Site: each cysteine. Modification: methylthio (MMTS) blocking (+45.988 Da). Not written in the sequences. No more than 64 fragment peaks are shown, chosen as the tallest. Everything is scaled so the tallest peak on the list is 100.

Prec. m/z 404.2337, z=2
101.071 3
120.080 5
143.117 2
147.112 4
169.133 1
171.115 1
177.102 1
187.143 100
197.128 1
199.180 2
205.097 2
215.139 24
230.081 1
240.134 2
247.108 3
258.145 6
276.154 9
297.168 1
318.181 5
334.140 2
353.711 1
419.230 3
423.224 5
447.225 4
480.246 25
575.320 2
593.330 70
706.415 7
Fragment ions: 147.112: y1, 276.154: y2, 423.224: y3, 480.246: y4, 593.330: y5, 297.168: y5^2, 706.415: y6, 353.711: y6^2, 215.139: b2, 258.145: y2-H2O, 575.320: y5-H2O, 197.128: b2-H2O, 187.143: a2, 143.117: internal-LG-CO, 171.115: internal-LG, 177.102: internal-GF-CO, 205.097: internal-GF, 318.181: internal-LGF, 334.140: internal-GFE, 447.225: internal-LGFE, 120.080: immonium F
Interpretation: TLLGFEK, 0.99
Chemical formula: C38H62N8O11; Matched intensity: 95%; Cleavages seen: 6 of 6; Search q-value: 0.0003; Residues the ladder does not order: none

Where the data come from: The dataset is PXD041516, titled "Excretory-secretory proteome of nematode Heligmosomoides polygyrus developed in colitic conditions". The sample was prepared from Heligmosomoides polygyrus bakeri. The sample: material: excretory-secretory products; time: L4 stage (6 days post infection). Cleaved with trypsin. The measurements were made on LTQ Orbitrap Elite.